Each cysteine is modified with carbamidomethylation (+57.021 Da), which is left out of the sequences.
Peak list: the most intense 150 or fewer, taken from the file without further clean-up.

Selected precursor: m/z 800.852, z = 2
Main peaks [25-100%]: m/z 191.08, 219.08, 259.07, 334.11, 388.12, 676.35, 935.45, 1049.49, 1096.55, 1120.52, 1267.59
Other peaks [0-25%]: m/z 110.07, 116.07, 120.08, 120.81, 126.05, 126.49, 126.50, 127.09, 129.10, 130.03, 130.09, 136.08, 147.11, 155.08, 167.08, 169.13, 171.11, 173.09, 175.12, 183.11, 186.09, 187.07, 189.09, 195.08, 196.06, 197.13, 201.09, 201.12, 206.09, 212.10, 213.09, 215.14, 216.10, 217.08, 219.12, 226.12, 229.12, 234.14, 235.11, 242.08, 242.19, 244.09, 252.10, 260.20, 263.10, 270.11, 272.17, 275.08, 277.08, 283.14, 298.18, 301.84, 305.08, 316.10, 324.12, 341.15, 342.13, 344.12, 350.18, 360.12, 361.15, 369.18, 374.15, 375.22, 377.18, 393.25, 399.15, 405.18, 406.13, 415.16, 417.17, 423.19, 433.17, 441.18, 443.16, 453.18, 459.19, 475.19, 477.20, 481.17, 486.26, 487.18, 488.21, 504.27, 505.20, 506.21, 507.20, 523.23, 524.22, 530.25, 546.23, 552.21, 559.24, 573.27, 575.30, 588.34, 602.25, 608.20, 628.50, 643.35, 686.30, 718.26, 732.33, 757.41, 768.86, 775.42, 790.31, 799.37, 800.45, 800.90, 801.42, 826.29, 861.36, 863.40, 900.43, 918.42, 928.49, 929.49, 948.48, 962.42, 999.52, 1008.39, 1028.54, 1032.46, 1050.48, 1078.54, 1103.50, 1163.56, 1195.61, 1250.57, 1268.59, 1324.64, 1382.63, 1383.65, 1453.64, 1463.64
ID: M[+15.9949]ADFANCVTAEDLK
Match confidence: very strong, 99%
Formula: C66H105N17O25S2 | Share of listed intensity explained: 56% | Bonds covered: 12 of 13 | Source protein: Kinase (SMACR_07786, A0A8S8ZLA3) | Position in protein: 1164-1177 | Species: Sordaria macrospora | Precursor neutral mass: 1599.689 Da | Order not shown by the fragments: M1-A2
Identified fragments: 120.08 is imm(F), 129.10 is y1-H2O, 130.09 is y1-NH3, 147.11 is y1, 155.08 is b2-CH4SO, 173.09 is internal-TA, 183.11 is internal-VT-H2O, 186.09 is internal-AN, 187.07 is internal-AD, 191.08 is a2, 201.09 is internal-AE, 201.12 is internal-VT, 219.08 is b2, 229.12 is internal-DL, 235.11 is internal-DF-CO, 242.19 is y2-H2O, 260.20 is y2, 263.10 is internal-DF, 270.11 is b3-CH4SO, 275.08 is internal-NC, 316.10 is b3-H2O, 334.11 is b3, 361.15 is internal-CVT, 374.15 is internal-NCV, 375.22 is y3, 405.18 is internal-ADFA, 453.18 is a4, 475.19 is internal-NCVT, 481.17 is b4, 486.26 is y4-H2O, 488.21 is b5-CH4SO, 504.27 is y4, 524.22 is a5, 552.21 is b5, 575.30 is y5, 602.25 is b6-CH4SO, 676.35 is y6, 757.41 is y7-H2O, 775.42 is y7, 826.29 is b7, 861.36 is b8-CH4SO, 918.42 is y8-NH3, 935.45 is y8, 1008.39 is b9-H2O, 1032.46 is y9-NH3, 1049.49 is y9, 1103.50 is y10-NH3, 1120.52 is y10, 1250.57 is y11-NH3, 1267.59 is y11, 1268.59 is y11 isotope, 1382.63 is y12
Further peaks fit a co-eluting peptide: EM[+15.9949]EVPVTIYSSDSK/2 at m/z 800.87, with 234.14 is y2, 277.08 is b2, 406.13 is b3, 505.20 is b4, 523.23 is y5, 686.30 is y6, 900.43 is y8, 1096.55 is y10

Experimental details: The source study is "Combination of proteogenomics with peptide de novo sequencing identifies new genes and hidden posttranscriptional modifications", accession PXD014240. The material is from Sordaria macrospora. The sample was digested using trypsin.